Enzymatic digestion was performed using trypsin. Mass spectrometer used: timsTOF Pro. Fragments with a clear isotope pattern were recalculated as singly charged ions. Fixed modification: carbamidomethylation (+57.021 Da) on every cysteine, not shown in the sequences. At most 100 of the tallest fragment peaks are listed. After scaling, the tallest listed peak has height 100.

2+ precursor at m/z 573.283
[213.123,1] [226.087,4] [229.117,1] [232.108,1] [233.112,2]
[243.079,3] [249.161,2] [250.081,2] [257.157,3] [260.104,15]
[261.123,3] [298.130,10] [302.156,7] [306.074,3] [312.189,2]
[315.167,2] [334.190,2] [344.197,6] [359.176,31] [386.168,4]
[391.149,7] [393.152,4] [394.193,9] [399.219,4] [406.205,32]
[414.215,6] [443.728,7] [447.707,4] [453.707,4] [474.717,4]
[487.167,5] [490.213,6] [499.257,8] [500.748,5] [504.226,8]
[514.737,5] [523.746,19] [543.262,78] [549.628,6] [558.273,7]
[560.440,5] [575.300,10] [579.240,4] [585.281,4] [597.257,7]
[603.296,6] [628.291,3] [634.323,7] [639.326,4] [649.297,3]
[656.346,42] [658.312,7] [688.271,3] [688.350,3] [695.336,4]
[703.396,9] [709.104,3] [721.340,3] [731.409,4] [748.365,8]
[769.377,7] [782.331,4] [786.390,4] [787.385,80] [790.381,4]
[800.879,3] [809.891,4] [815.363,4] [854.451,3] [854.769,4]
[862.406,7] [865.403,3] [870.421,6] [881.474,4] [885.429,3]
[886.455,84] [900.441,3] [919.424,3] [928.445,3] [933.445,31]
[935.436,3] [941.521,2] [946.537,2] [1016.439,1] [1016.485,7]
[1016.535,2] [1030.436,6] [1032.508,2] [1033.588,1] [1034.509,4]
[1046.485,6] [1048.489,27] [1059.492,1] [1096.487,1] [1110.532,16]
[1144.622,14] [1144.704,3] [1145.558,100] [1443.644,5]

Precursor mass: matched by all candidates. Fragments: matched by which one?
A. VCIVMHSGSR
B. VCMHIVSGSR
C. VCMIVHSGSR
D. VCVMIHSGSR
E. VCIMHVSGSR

D
Ion types: b and y; matched: 8 for A, 7 for B, 10 for C, 13 for D and 7 for E.

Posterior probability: 0.99
Peak labels: precursor = 1145.558 | y8 = 886.455 | y7 = 787.385 | y5 = 543.262 | y6 = 656.346 | y4 = 406.205 | b3 = 359.176 | y9 2+ = 523.746 | b2 = 260.104 | a5 = 575.300 | y7 2+ = 394.193 | internal CVMI = 504.226 | y7-H2O = 769.377 | y8 2+ = 443.728 | b5 = 603.296 | internal VMI = 344.197 | y9 = 1046.485 | b4 = 490.213 | y9-H2O 2+ = 514.737 | y6-NH3 = 639.326 | b5-H2O = 585.281 | a2 = 232.108